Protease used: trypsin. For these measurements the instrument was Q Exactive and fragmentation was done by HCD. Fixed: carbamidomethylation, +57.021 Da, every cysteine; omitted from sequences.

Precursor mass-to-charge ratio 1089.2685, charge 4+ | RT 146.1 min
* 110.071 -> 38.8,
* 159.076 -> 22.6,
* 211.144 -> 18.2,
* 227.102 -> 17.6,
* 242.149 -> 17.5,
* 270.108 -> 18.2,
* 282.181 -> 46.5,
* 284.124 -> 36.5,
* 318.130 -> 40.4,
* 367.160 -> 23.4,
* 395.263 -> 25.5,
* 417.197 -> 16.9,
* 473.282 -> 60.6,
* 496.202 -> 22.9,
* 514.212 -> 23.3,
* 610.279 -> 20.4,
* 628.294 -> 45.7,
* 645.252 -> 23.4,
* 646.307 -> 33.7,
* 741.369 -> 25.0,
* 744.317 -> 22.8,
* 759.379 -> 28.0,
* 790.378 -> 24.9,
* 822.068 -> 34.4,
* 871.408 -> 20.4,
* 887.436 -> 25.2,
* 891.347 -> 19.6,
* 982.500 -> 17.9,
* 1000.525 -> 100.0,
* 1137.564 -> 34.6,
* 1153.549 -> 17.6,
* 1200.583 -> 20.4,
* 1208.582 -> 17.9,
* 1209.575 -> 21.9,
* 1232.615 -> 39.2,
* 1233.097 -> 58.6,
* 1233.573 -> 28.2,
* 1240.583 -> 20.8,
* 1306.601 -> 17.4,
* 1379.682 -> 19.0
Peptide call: TTDVTGAIQLPEGTEMVM(ox)PGDNVEM(ox)NVELIHPIAMDQGLR
Confidence in the match: toss-up, 45%
Could also be: TTDVTGAIQLPEGTEM(ox)VMPGDNVEM(ox)NVELIHPIAMDQGLR, toss-up, 40%; another sequence or form, long shot, 15%
Ions assigned under the best match:
1000.525 b10
473.282 y4
282.181 internal PIA
628.294 b7-18
318.130 b3
1232.615 y22(2+)
110.071 imm(H)
284.124 internal PEG
1137.564 y10
822.068 y22(3+)
646.307 b7
759.379 b8
887.436 b9
741.369 b8-18
790.378 y7
645.252 internal PEGTEM
514.212 internal PEGTE
159.076 internal TG
211.144 internal LP
270.108 internal PGD
982.500 y9-18
227.102 internal PE
242.149 internal IQ
417.197 b4